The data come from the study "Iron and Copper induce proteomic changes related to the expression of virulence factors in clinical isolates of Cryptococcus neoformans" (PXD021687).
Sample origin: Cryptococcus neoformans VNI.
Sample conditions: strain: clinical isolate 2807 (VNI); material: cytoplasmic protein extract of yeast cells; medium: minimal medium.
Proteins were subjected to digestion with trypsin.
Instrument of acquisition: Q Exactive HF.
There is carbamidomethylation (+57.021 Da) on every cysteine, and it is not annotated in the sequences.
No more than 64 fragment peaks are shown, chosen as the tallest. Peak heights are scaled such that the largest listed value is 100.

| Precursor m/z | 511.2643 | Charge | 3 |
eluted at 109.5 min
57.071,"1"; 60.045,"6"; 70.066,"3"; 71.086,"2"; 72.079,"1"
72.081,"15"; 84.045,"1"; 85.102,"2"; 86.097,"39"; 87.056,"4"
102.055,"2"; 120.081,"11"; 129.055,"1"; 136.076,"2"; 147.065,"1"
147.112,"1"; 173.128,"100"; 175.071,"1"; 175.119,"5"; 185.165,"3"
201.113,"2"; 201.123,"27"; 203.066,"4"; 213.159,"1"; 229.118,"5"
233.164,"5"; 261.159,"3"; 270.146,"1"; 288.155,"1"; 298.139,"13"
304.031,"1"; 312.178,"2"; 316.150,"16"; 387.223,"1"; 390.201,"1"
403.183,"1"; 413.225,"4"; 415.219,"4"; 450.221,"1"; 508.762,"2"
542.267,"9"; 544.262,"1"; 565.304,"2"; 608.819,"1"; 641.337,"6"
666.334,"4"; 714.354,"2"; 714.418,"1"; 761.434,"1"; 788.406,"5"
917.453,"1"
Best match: SLDSLVEFVETHR - very strong, 99%
PTMs: none
Chemical formula: C67H106N18O23
Error: +2.1 ppm
Cleavages seen: 11 of 12
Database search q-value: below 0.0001
From protein: Protein disulfide-isomerase (CNAG_06240, J9VW50)
Fragment annotation:
* 60.05 = a1
* 72.08 = immonium V
* 84.05 = immonium E-H2O
* 86.10 = immonium L/I
* 102.06 = immonium E
* 120.08 = immonium F
* 173.13 = a2
* 175.07 = internal DS-CO
* 175.12 = y1
* 185.17 = internal LV-CO
* 201.12 = b2
* 203.07 = internal DS
* 213.16 = internal LV
* 229.12 = internal LD
* 288.16 = a3
* 298.14 = b3-H2O
* 312.18 = y2
* 316.15 = b3
* 403.18 = b4
* 413.23 = y3
* 415.22 = internal DSLV
* 450.22 = y7-H2O 2+
* 508.76 = y8 2+
* 542.27 = y4
* 565.30 = y9 2+
* 608.82 = y10 2+
* 641.34 = y5
* 666.33 = y11 2+
* 788.41 = y6
* 917.45 = y7